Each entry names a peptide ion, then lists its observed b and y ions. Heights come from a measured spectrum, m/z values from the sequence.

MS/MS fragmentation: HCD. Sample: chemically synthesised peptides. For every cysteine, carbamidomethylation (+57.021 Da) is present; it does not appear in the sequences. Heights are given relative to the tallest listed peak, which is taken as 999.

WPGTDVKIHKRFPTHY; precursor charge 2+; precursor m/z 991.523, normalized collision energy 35
319.140 | 441 = y2
341.161 | 88 = b3
517.241 | 190 = y4
557.235 | 149 = b5
656.304 | 103 = b6
663.875 | 114 = y10++
664.309 | 220 = y5
713.409 | 280 = y11++
784.399 | 222 = b7
820.410 | 377 = y6
849.957 | 170 = y14++
898.484 | 992 = y15++
900.986 | 125 = b15++
948.505 | 384 = y7
1085.564 | 999 = y8
1198.648 | 648 = y9
1326.743 | 334 = y10
1425.811 | 180 = y11
1698.907 | 194 = y14

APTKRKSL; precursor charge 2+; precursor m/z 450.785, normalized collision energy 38
132.102 | 106 = y1
169.097 | 161 = b2
415.266 | 749 = y7++
503.330 | 136 = y4
631.425 | 354 = y5
732.473 | 999 = y6
829.525 | 244 = y7

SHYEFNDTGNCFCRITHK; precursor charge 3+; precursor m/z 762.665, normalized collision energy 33
147.113 | 170 = y1
225.098 | 999 = b2
259.106 | 21 = b4++
284.172 | 128 = y2
385.219 | 59 = y3
388.162 | 248 = b3
498.303 | 19 = y4
517.204 | 79 = b4
561.271 | 18 = y8++
646.803 | 21 = y10++
697.327 | 115 = y11++
754.840 | 27 = y12++
778.315 | 24 = b6
811.862 | 38 = y13++
814.435 | 50 = y6
885.396 | 81 = y14++
893.342 | 37 = b7
894.846 | 18 = b14++
949.917 | 59 = y15++
961.504 | 44 = y7
1031.449 | 88 = y16++
1121.534 | 38 = y8
1292.599 | 61 = y10
1393.646 | 29 = y11
1508.673 | 23 = y12

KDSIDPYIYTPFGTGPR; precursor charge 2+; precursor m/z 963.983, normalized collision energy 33
175.119 | 18 = y1
244.129 | 164 = b2
272.172 | 8 = y2
329.193 | 26 = y3
331.161 | 49 = b3
430.241 | 7 = y4
444.245 | 61 = b4
559.272 | 579 = b5
634.331 | 6 = y6
656.325 | 8 = b6
684.851 | 7 = y12++
731.383 | 228 = y7
819.388 | 52 = b7
832.431 | 153 = y8
932.472 | 69 = b8
995.495 | 397 = y9
1095.536 | 22 = b9
1108.579 | 140 = y10
1196.583 | 24 = b10
1271.642 | 74 = y11
1368.695 | 999 = y12
1483.722 | 148 = y13
1596.806 | 9 = y14
1683.838 | 18 = y15
1798.865 | 13 = y16

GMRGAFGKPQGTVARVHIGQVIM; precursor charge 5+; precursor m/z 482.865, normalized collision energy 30
150.058 | 344 = y1
263.142 | 76 = y2
345.170 | 10 = b3
403.211 | 30 = b8++
451.737 | 21 = b9++
473.229 | 48 = b5
515.766 | 14 = b10++
538.628 | 14 = b16+++
544.277 | 28 = b11++
584.314 | 326 = b17+++
620.297 | 31 = b6
622.009 | 104 = b18+++
641.016 | 460 = b19+++
644.335 | 19 = b13++
646.696 | 146 = y18+++
677.319 | 64 = b7
683.702 | 999 = b20+++
716.725 | 96 = b21+++
805.414 | 105 = b8
807.438 | 23 = b16++
875.968 | 38 = b17++
961.021 | 16 = b19++

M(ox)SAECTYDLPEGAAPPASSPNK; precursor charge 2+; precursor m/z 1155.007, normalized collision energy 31
235.075 | 133 = b2
306.112 | 85 = b3
358.208 | 113 = y3
435.154 | 113 = b4
445.241 | 77 = y4
532.273 | 74 = y5
700.362 | 95 = y7
797.415 | 999 = y8
868.452 | 124 = y9
974.323 | 128 = b8
996.511 | 102 = y11
1087.407 | 54 = b9
1222.606 | 779 = y13
1335.690 | 111 = y14
1450.717 | 93 = y15
1613.781 | 54 = y16

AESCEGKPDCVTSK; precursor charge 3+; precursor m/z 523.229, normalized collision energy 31
147.113 | 86 = y1
201.087 | 315 = b2
234.145 | 42 = y2
335.193 | 61 = y3
403.689 | 70 = y7++
496.247 | 134 = y9++
560.769 | 127 = y10++
594.292 | 55 = y5
640.784 | 190 = y11++
684.300 | 999 = y12++
709.319 | 52 = y6
748.821 | 87 = y13++
806.371 | 240 = y7
991.488 | 32 = y9

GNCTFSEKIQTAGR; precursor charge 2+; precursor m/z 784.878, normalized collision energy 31
172.072 | 130 = b2
175.119 | 107 = y1
232.140 | 157 = y2
303.178 | 182 = y3
332.102 | 277 = b3
387.235 | 18 = y7++
404.225 | 341 = y4
433.150 | 73 = b4
495.272 | 45 = y9++
532.284 | 546 = y5
568.807 | 143 = y10++
580.218 | 49 = b5
619.330 | 194 = y11++
645.368 | 548 = y6
699.346 | 579 = y12++
756.367 | 88 = y13++
773.463 | 500 = y7
796.293 | 58 = b7
902.505 | 365 = y8
924.388 | 23 = b8
989.537 | 999 = y9
1037.472 | 148 = b9
1136.606 | 578 = y10
1165.531 | 76 = b10
1237.654 | 366 = y11
1266.578 | 17 = b11
1397.684 | 49 = y12

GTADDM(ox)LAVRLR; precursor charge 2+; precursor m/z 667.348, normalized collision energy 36
159.076 | 392 = b2
175.119 | 999 = y1
288.203 | 316 = y2
345.140 | 149 = b4
364.250 | 292 = y6++
437.768 | 565 = y7++
444.304 | 128 = y3
460.167 | 103 = b5
495.282 | 389 = y8++
543.373 | 140 = y4
727.494 | 208 = y6
1046.494 | 32 = b10

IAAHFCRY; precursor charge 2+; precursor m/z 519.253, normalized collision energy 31
182.081 | 13 = y1
185.128 | 342 = b2
256.166 | 48 = b3
338.182 | 36 = y2
391.674 | 999 = y5++
393.224 | 80 = b4
427.192 | 573 = y6++
428.716 | 45 = b7++
462.711 | 650 = y7++
498.213 | 230 = y3
540.293 | 26 = b5
645.281 | 834 = y4
700.324 | 12 = b6
782.340 | 355 = y5
853.377 | 452 = y6
924.414 | 232 = y7

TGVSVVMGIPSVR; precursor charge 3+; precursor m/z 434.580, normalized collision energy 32
159.076 | 24 = b2
175.119 | 125 = y1
229.640 | 19 = y4++
258.145 | 24 = b3
274.187 | 14 = y2
286.182 | 36 = y5++
345.177 | 23 = b4
361.219 | 32 = y3
444.245 | 52 = b5
458.272 | 999 = y4
543.314 | 65 = b6
571.356 | 27 = y5
628.378 | 181 = y6
731.376 | 15 = b8
759.418 | 63 = y7
858.487 | 12 = y8

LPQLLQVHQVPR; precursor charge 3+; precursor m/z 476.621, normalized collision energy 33
175.119 | 178 = y1
211.144 | 217 = b2
272.172 | 488 = y2
318.682 | 408 = y5++
339.203 | 385 = b3
368.217 | 159 = y6++
371.240 | 531 = y3
432.246 | 150 = y7++
452.287 | 194 = b4
465.282 | 70 = b8++
488.788 | 678 = y8++
499.299 | 793 = y4
545.330 | 999 = y9++
609.359 | 448 = y10++
636.358 | 894 = y5
657.886 | 473 = y11++
735.426 | 430 = y6
863.485 | 325 = y7
976.569 | 277 = y8
1089.653 | 124 = y9

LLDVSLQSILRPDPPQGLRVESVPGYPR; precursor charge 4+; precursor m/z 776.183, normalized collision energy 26
175.119 | 62 = y1
227.175 | 433 = b2
272.172 | 25 = y2
342.202 | 465 = b3
441.271 | 73 = b4
528.303 | 44 = b5
551.302 | 16 = y15+++
641.387 | 27 = b6
674.029 | 64 = y18+++
711.724 | 51 = y19+++
778.429 | 206 = y21+++
821.115 | 250 = y22+++
826.449 | 959 = y15++
858.810 | 152 = y23+++
887.821 | 663 = y24+++
920.843 | 214 = y25+++
932.489 | 67 = y17++
959.186 | 999 = y26+++
996.880 | 144 = y27+++
1010.540 | 89 = y18++

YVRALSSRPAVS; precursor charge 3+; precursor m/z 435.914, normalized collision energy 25
106.050 | 316 = y1
205.118 | 31 = y2
245.642 | 6 = b4++
263.139 | 9 = b2
302.184 | 12 = b5++
345.700 | 7 = b6++
373.208 | 8 = y4
419.240 | 10 = b3
467.267 | 56 = b8++
490.277 | 24 = b4
515.793 | 5 = b9++
522.301 | 94 = y10++
529.309 | 10 = y5
551.312 | 999 = b10++
571.836 | 103 = y11++
600.846 | 986 = b11++
603.361 | 28 = b5
616.341 | 41 = y6
690.393 | 5 = b6
703.373 | 73 = y7